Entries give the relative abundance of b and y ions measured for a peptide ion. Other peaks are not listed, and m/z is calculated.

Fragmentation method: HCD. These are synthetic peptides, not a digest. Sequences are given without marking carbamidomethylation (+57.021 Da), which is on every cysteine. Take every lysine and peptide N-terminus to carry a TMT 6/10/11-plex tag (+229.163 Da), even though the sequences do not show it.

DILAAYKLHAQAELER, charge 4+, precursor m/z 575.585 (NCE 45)
175.119	45	y_1
304.162	6	y_2
345.197	45	b_1
417.246	17	y_3
458.281	53	b_2
477.244	4	y_8^2
495.306	2	b_9^3
518.985	2	b_10^3
546.288	9	y_4
561.671	2	b_11^3
571.365	46	b_3
617.384	100	b_7^2
642.402	43	b_4
673.926	32	b_8^2
712.415	3	y_10^2
713.440	32	b_5
742.456	3	b_9^2
745.384	15	y_6
793.946	1	y_11^2
816.421	34	y_7
829.465	2	y_12^2
864.983	3	y_13^2
876.503	6	b_6
877.522	3	b_12^2
953.480	9	y_8
1066.564	3	y_9

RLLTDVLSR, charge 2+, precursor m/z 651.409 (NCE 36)
175.119	55	y_1
262.151	6	y_2
375.235	4	y_3
386.271	19	b_1
414.761	39	b_5^2
464.295	15	b_6^2
474.303	100	y_4
499.355	4	b_2
520.837	14	b_7^2
564.353	14	b_8^2
589.330	4	y_5
690.378	5	y_6
713.487	3	b_4
803.462	10	y_7
828.514	89	b_5
916.546	32	y_8
927.582	12	b_6
1040.667	9	b_7
1127.699	22	b_8

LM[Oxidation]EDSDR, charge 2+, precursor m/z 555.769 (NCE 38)
175.119	100	y_1
290.146	5	y_2
343.254	21	b_1
377.178	83	y_3
490.290	4	b_2
492.205	12	y_4
619.332	4	b_3
621.247	6	y_5
734.359	15	b_4
936.418	10	b_6